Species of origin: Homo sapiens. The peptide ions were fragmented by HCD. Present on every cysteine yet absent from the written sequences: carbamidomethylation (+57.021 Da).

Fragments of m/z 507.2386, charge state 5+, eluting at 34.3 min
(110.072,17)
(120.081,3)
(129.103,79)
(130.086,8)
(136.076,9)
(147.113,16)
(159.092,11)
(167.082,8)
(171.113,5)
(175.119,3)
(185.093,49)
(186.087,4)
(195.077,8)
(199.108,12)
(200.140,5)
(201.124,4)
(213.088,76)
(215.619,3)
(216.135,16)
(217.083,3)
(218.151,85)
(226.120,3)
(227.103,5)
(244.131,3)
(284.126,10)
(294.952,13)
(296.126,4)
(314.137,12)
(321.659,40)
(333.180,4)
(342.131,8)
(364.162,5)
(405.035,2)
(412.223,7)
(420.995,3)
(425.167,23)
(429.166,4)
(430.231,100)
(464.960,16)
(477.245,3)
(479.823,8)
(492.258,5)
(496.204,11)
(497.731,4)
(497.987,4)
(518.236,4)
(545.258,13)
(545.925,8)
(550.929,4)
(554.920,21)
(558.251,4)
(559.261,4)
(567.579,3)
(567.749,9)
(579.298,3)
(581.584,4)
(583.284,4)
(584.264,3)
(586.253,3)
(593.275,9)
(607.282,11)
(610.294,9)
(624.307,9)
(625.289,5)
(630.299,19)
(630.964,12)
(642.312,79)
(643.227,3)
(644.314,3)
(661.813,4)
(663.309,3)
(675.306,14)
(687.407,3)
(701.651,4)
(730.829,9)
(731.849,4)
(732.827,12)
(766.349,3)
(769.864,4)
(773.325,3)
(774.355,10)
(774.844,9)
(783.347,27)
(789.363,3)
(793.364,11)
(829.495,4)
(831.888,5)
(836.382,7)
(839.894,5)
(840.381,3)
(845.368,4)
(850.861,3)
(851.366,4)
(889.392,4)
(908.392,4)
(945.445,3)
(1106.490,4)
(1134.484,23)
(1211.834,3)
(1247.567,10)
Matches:
1. DPTDSKPEDWDKPEHIPDPDAK, confident
Modifications: none; Elemental formula: C110H162N28O41; Precursor mass error: +4.5 ppm; Protein: Calreticulin (CALR, P27797); Protein positions: 227-248; Organism: Homo sapiens; Residues the ladder does not order: D1-P2, S5-K6, P7-E8, D9-W10, D11-H15
Interpreted peaks:
  430.231 y4
  218.151 y2
  129.103 y1-H2O
  642.312 y6
  213.088 b2
  185.093 a2
  321.659 y6++
  425.167 internal PDPD
  630.299 y16+++
  110.072 Imm-H
  147.113 y1
  216.135 internal SK
  545.258 y5
  630.964 b16+++
  314.137 b3
  199.108 internal PT
  496.204 internal PDPDA
  159.092 Imm-W
  284.126 internal PDA
  624.307 y6-H2O
  130.086 y1-NH3
  195.077 b2-H2O
  342.131 internal PED
  412.223 y4-H2O
  625.289 y6-NH3
  831.888 y14++
  364.162 internal PEH
  492.258 internal KPEH
  227.103 internal PE
  200.140 y2-H2O
  171.113 internal PT-CO
  296.126 b3-H2O
  889.392 b15++
  701.651 b18+++
  429.166 b4
  201.124 y2-NH3
  333.180 y3
  663.309 b17+++
  244.131 internal DK
  586.253 b10++
  477.245 internal PEHI
  217.083 internal TD
  215.619 y4++